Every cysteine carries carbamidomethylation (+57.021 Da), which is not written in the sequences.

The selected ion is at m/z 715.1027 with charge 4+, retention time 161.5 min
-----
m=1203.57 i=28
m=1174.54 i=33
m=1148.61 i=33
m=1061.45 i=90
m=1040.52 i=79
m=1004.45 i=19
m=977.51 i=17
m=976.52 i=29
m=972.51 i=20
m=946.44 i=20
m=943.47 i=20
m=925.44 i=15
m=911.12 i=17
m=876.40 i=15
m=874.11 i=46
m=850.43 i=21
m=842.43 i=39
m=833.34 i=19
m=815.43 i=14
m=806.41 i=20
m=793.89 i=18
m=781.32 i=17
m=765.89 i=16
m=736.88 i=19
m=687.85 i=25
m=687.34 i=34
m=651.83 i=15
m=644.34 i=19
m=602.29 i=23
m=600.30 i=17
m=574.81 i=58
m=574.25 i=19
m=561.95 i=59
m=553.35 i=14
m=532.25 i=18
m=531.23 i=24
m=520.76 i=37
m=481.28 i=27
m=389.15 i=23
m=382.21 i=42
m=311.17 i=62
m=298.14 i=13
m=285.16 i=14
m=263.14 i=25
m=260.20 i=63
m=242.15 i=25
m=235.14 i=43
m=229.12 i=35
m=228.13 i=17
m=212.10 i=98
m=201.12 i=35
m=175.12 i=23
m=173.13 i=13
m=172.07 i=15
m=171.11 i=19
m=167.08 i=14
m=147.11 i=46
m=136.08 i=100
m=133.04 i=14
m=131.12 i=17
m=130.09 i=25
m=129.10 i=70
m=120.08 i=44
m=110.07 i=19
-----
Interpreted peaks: 147.11 y1; 260.20 y2; 806.41 y7; 943.47 y8; 1040.52 y9; 520.76 y9^2+; 1203.57 y10; 602.29 y10^2+; 651.83 y11^2+; 687.34 y12^2+; 736.88 y13^2+; 793.89 y14^2+; 842.43 y15^2+; 561.95 y15^3+; 229.12 b2; 389.15 b3; 946.44 b8; 1061.45 b9; 531.23 b9^2+; 1174.54 b10; 129.10 y1-18; 130.09 y1-17; 925.44 y8-18; 976.52 y9-64; 201.12 a2; 171.11 int VA; 172.07 int NG; 212.10 int PN; 235.14 int VY-28; 263.14 int VY; 285.16 int NVA; 311.17 int PNV; 382.21 int PNVA; 481.28 int PNVAV; 644.34 int PNVAVY; 110.07 immonium H; 133.04 immonium C(cam); 136.08 immonium Y
Call: IDCVSKNEDIPNVAVYPHNGM[Oxidation]IDLK
Probability correct: 99%
Protein match: Sodium/potassium-transporting ATPase subunit beta-3 (ATP1B3, P54709) | Order taken from the database: I1-D2, V4-E8, N19-D23

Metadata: Sample species: Homo sapiens. The sample: material: cell line; strain: OVCA433. Proteolysis: trypsin. MS/MS fragmentation: HCD.